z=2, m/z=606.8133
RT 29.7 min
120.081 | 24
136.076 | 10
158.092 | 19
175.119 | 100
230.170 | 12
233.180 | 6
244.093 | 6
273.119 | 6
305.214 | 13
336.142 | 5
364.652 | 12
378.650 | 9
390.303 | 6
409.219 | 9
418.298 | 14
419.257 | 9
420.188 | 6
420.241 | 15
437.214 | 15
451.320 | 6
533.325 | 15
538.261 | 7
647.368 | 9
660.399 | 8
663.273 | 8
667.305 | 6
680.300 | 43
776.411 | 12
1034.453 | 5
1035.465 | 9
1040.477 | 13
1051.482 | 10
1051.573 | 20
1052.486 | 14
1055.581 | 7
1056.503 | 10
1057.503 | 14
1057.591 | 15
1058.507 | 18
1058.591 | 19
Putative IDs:
- (tmtpro)-LDNEFDR (strong)
Modifications: a TMTpro tag on the N-terminus; Error: +1.1 ppm; Cleavages seen: 5 of 6; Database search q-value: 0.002; Taxon: Rattus norvegicus; Residues whose order the peaks leave open: F5-D6
Fragment matches:
- y1, 175.119
- y5, 680.300
- immonium F, 120.081
- y1-NH3, 158.092
- y3, 437.214
- b2, 533.325
- b1, 418.298
- whole tag, 305.214
- b4, 776.411
- b3, 647.368
- y5-NH3, 663.273
- y2-NH3, 273.119
- a1, 390.303
- int NE, 244.093
- y3-NH3, 420.188

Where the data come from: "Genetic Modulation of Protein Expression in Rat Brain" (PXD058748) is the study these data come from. This sample is of Rattus norvegicus origin. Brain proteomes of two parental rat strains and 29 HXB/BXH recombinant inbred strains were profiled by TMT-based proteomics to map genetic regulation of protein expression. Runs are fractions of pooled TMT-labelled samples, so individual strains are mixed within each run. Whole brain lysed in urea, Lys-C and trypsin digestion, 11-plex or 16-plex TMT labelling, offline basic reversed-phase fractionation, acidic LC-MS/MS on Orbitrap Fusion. Conditions of this sample: material: whole brain. Digestion enzyme: trypsin. MS instrument: Orbitrap Fusion | fragmentation: HCD.